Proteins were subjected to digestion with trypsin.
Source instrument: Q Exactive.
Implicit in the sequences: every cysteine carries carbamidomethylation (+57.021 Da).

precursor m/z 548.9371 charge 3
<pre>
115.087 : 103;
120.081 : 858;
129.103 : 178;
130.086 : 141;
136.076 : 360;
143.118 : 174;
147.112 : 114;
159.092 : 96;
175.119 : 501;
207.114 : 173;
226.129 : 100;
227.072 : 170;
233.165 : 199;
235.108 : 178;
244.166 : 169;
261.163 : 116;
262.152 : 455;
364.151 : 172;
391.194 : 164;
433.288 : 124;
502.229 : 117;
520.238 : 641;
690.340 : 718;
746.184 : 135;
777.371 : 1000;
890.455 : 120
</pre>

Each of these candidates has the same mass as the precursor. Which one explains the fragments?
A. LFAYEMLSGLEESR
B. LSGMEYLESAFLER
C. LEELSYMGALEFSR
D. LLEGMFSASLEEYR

Answer A: LFAYEMLSGLEESR.

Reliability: secure
Matched peaks: immonium F (120.081), immonium Y (136.076), y1 (175.119), internal AY-CO (207.114), a2 (233.165), internal AY (235.108), b2 (261.163), y2 (262.152), internal AYE (364.151), y3 (391.194), y4-H2O (502.229), y4 (520.238), y6 (690.340), y7 (777.371), y8 (890.455)